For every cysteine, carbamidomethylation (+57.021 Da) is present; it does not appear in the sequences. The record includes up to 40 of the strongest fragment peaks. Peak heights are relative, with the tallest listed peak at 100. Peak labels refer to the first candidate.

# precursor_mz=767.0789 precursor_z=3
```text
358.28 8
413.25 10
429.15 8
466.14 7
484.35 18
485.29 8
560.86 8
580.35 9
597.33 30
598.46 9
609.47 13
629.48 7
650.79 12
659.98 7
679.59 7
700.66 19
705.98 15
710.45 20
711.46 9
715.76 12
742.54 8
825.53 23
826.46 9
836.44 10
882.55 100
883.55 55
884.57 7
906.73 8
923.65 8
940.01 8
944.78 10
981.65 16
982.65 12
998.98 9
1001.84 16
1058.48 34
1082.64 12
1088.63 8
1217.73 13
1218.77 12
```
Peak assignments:
  413.25 b4
  484.35 y4
  485.29 y4 isotope
  580.35 y5-NH3
  597.33 y5
  598.46 y5 isotope
  609.47 b11++
  629.48 b6
  659.98 b12++
  700.66 b13-H2O++
  705.98 y19+++
  710.45 y6
  711.46 y6 isotope
  715.76 y13++
  742.54 b7
  825.53 y7
  826.46 y7 isotope
  836.44 y15++
  882.55 y8
  883.55 y8 isotope
  923.65 b9-H2O
  981.65 y9
  982.65 y9 isotope
  1001.84 y18++
  1058.48 y19++
  1082.64 y10
  1088.63 b10
  1217.73 b11
  1218.77 b11 isotope
Best candidate: ALLDESLKAFETVGDLLEHAK (0.99)
Mods: none
Protein's organism: Cutibacterium granulosum
Measured neutral mass: 2298.215 Da

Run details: Sampled organism(s): Cutibacterium granulosum DSM 20700. Digestion of the proteins employed trypsin. Mass spectrometer Orbitrap Fusion Lumos, fragmentation CID. Low-resolution MS/MS; allow 0.5 m/z on fragment masses.